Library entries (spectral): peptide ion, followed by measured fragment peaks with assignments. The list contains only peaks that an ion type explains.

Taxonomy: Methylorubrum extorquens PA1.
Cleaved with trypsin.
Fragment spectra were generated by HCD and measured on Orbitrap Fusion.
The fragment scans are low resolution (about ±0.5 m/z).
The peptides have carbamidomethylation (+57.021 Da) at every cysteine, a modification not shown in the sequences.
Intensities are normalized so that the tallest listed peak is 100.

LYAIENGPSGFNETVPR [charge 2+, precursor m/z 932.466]
m/z=136.10; int=29; annotation=imm(Y)
m/z=175.14; int=21; annotation=y(1)
m/z=249.20; int=26; annotation=a(2)
m/z=272.18; int=98; annotation=y(2)
m/z=277.12; int=59; annotation=b(2)
m/z=348.09; int=100; annotation=b(3)
m/z=371.31; int=26; annotation=y(3)
m/z=433.24; int=16; annotation=a(4)
m/z=461.27; int=21; annotation=b(4)
m/z=472.13; int=28; annotation=y(4)
m/z=552.60; int=36; annotation=y(10)^2
m/z=676.30; int=12; annotation=a(6)
m/z=715.30; int=38; annotation=y(6)
m/z=716.41; int=16; annotation=y(6) M+1
m/z=761.42; int=15; annotation=b(7)
m/z=919.58; int=16; annotation=y(8)
m/z=1103.55; int=42; annotation=y(10)
m/z=1160.66; int=57; annotation=y(11)
m/z=1161.58; int=24; annotation=y(11) M+1
m/z=1274.69; int=23; annotation=y(12)
Confidence: confident